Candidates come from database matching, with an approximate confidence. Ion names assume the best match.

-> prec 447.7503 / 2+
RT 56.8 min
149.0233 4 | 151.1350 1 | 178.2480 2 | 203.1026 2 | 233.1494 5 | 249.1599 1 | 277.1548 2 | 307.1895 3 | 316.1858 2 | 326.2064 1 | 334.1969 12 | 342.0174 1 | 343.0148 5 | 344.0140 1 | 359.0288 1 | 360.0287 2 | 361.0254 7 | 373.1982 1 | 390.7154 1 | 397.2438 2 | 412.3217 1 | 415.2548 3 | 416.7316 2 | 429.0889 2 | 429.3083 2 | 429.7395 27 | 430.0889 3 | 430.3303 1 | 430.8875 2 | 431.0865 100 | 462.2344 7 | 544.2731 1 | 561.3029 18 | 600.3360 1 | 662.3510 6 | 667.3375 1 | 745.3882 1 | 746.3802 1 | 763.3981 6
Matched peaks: y2 = 233.15, a2 = 249.16, b2 = 277.15, y3-H2O = 316.19, y3 = 334.20, y4-H2O = 415.25, b4 = 462.23, b5-NH3 = 544.27, b5 = 561.30, y6-H2O = 600.34, b6 = 662.35, b7-H2O = 745.39, b7 = 763.40
Top hit: YLGQVTTI
Confidence: confident
Modifications: none
Theoretical neutral mass: 893.4858 Da
Observed mass: 893.486 Da
Order not shown by the fragments: Y1-L2, G3-Q4

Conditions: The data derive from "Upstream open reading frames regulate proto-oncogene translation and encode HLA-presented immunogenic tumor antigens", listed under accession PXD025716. Derived from Homo sapiens. The spectra come from peptides that were not subjected to protease digestion. Note that fragmentation was by CID.